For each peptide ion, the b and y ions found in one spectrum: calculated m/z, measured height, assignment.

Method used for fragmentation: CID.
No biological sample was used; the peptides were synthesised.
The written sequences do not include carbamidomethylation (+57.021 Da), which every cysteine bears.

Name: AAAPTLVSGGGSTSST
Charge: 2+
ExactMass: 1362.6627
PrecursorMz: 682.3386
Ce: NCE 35
idx	m/z	Intensity	assignment
1	207.0975	1	y2
2	214.1186	2	b3
3	294.1296	1	y3
4	395.1772	1	y4
5	412.2191	3	b5
6	482.2093	1	y5
7	525.3031	11	b6
8	539.2308	1	y6
9	596.2522	4	y7
10	624.3715	87	b7
11	653.2737	7	y8
12	711.4036	6	b8
13	740.3057	100	y9
14	768.4250	2	b9
15	825.4465	2	b10
16	839.3741	16	y10
17	882.4680	2	b11
18	952.4582	9	y11
19	969.5000	2	b12
20	1053.5059	1	y12
21	1070.5476	2	b13
22	1150.5586	14	y13
23	1157.5797	3	b14
24	1221.5957	1	y14
25	1244.6117	1	b15
//

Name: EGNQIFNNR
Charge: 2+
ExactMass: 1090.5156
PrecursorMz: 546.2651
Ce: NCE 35
idx	m/z	Intensity	assignment
1	175.1190	8	y1
2	187.0713	1	b2
3	275.6403	1	y4++
4	289.1619	26	y2
5	301.1143	4	b3
6	332.1823	1	y5++
7	396.2116	4	y6++
8	403.2048	100	y3
9	429.1729	10	b4
10	453.2330	15	y7++
11	550.2732	39	y4
12	663.3573	79	y5
13	689.3253	6	b6
14	791.4158	10	y6
15	803.3682	2	b7
16	905.4588	1	y7
17	917.4112	3	b8
18	962.4802	1	y8
//

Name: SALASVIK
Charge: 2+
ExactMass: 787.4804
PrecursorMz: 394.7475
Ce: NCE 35
idx	m/z	Intensity	assignment
1	147.1128	2	y1
2	159.0764	27	b2
3	259.1708	1	y5++
4	260.1969	2	y2
5	272.1605	14	b3
6	315.7129	21	y6++
7	343.1976	5	b4
8	351.2314	1	y7++
9	359.2653	1	y3
10	430.2296	1	b5
11	446.2973	11	y4
12	517.3344	40	y5
13	529.2980	1	b6
14	630.4185	100	y6
15	642.3821	3	b7
16	701.4556	1	y7
//

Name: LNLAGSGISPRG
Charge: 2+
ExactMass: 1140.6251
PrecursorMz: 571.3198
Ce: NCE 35
idx	m/z	Intensity	assignment
1	228.1343	37	b2
2	232.1404	1	y2
3	329.1932	22	y3
4	337.1850	1	y7++
5	341.2183	30	b3
6	401.2143	2	y9++
7	412.2554	20	b4
8	416.2252	79	y4
9	457.7563	18	y10++
10	469.2769	7	b5
11	514.7778	6	y11++
12	529.3093	14	y5
13	533.8038	12	b11++
14	556.3090	13	b6
15	586.3307	42	y6
16	613.3304	4	b7
17	673.3628	25	y7
18	726.4145	20	b8
19	730.3842	100	y8
20	801.4213	64	y9
21	813.4465	7	b9
22	910.4993	1	b10
23	914.5054	27	y10
24	1028.5483	1	y11
25	1066.6003	1	b11
//

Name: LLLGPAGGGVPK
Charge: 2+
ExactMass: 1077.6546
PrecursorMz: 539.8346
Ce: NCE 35
idx	m/z	Intensity	assignment
1	227.1754	37	b2
2	244.1656	20	y2
3	293.1714	1	y7++
4	340.2595	14	b3
5	341.6978	21	y8++
6	343.2340	1	y3
7	370.2085	4	y9++
8	397.2809	14	b4
9	400.2554	1	y4
10	426.7505	100	y10++
11	457.2769	3	y5
12	483.2926	9	y11++
13	494.3337	1	b5
14	514.2984	7	y6
15	565.3708	4	b6
16	585.3355	1	y7
17	622.3923	2	b7
18	679.4138	1	b8
19	682.3882	49	y8
20	736.4352	1	b9
21	739.4097	75	y9
22	835.5036	33	b10
23	852.4938	84	y10
24	932.5564	1	b11
25	965.5778	1	y11
//

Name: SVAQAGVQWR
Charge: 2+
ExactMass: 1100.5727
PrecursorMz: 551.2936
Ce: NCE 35
idx	m/z	Intensity	assignment
1	175.1190	5	y1
2	187.1077	10	b2
3	258.1448	7	b3
4	323.1770	1	y5++
5	361.1983	27	y2
6	386.2034	14	b4
7	422.7249	17	y7++
8	457.2405	35	b5
9	458.2434	100	y8++
10	489.2568	38	y3
11	507.7776	2	y9++
12	514.2620	7	b6
13	588.3253	15	y4
14	613.3304	21	b7
15	645.3467	87	y5
16	716.3839	56	y6
17	741.3890	17	b8
18	844.4424	16	y7
19	915.4796	25	y8
20	927.4683	12	b9
//

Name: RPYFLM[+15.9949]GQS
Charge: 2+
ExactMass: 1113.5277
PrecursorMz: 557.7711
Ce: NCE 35
idx	m/z	Intensity	assignment
1	234.1084	1	y2
2	254.1611	9	b2
3	291.1299	2	y3
4	339.1921	1	b5++
5	412.7098	8	b6++
6	417.2245	6	b3
7	438.1653	5	y4
8	441.2206	7	b7++
9	505.2498	100	b8++
10	551.2494	1	y5
11	564.2929	4	b4
12	677.3770	12	b5
13	698.3178	3	y6
14	824.4124	24	b6
15	861.3811	6	y7
16	881.4338	5	b7
17	958.4339	1	y8
18	1009.4924	3	b8
//

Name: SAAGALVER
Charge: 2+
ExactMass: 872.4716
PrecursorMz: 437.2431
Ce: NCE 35
idx	m/z	Intensity	assignment
1	159.0764	30	b2
2	175.1190	5	y1
3	230.1135	18	b3
4	258.6606	1	y4++
5	287.1350	8	b4
6	294.1792	1	y5++
7	304.1616	19	y2
8	358.1721	75	b5
9	358.2085	75	y7++
10	393.7271	3	y8++
11	403.2299	51	y3
12	471.2562	25	b6
13	516.3140	64	y4
14	570.3246	11	b7
15	587.3511	19	y5
16	644.3726	59	y6
17	699.3672	5	b8
18	715.4097	100	y7
19	786.4468	1	y8
//

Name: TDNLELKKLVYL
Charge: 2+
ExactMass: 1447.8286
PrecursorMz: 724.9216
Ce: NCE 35
idx	m/z	Intensity	assignment
1	217.0819	3	b2
2	295.1652	38	y2
3	331.1248	12	b3
4	382.2574	1	y6++
5	394.2336	3	y3
6	438.7995	1	y7++
7	444.2089	11	b4
8	503.3208	2	y8++
9	507.3177	2	y4
10	528.3084	9	b9++
11	559.8628	6	y9++
12	573.2515	14	b5
13	577.8426	32	b10++
14	616.8843	100	y10++
15	635.4127	22	y5
16	659.3743	65	b11++
17	674.3978	4	y11++
18	686.3356	10	b6
19	763.5076	21	y6
20	814.4305	4	b7
21	876.5917	29	y7
22	942.5255	11	b8
23	1005.6343	27	y8
24	1055.6095	19	b9
25	1118.7184	6	y9
26	1154.6780	76	b10
27	1232.7612	2	y10
28	1317.7413	1	b11
29	1347.7882	1	y11
//